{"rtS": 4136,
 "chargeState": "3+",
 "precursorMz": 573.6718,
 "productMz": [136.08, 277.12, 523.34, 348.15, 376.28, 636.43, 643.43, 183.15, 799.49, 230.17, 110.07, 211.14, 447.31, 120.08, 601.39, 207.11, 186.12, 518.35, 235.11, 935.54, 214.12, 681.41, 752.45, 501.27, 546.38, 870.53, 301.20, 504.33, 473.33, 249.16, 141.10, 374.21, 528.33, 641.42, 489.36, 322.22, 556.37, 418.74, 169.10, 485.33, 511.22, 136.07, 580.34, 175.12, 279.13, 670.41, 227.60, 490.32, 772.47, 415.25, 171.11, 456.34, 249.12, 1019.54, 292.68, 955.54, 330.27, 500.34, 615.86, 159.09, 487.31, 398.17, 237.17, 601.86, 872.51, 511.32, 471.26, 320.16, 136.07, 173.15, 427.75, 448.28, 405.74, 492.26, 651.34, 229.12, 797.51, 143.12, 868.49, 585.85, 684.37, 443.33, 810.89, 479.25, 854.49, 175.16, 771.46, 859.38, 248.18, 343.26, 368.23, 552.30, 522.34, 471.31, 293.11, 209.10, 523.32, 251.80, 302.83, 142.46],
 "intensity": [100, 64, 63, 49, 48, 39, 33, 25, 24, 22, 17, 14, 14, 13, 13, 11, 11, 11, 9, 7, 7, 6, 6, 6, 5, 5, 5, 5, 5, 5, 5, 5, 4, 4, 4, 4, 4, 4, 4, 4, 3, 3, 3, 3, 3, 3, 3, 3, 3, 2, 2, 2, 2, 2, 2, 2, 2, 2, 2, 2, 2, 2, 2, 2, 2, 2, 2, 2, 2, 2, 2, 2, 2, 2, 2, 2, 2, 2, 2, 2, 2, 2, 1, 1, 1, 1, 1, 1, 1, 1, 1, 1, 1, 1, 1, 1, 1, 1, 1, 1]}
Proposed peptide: NVSLGNVLAVAYAAK[TMT6plex]
Match confidence: 90%
Modifications: a TMT 6/10/11-plex tag on K15
Theoretical neutral mass: 1717.9930 Da
Precursor error: +0.4 ppm
Matched intensity: 29%
Bond coverage: 9 of 14
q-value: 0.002
Measured neutral mass: 1717.994 Da
Order taken from the database: N1-V2, S3-G5, N6-V7, L8-A9
Peak identities: {"y1": 376.28, "y2": 447.31, "y3": 518.35, "y4": 681.41, "y5": 752.45, "b2": 214.12, "b5": 471.26, "b7": 684.37, "b9": 868.49, "y3-H2O": 500.34, "a2": 186.12, "Imm-Y": 136.08, "whole tag": 230.17}

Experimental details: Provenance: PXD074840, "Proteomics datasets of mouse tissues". Organism(s): Mus musculus. Conditions of this sample: strain: C57BL/6N; sex: male and female mixed in TMT set. Enzymatic digestion was performed using trypsin. Mass spectrometer: Orbitrap Exploris 240. Fragmentation method: HCD.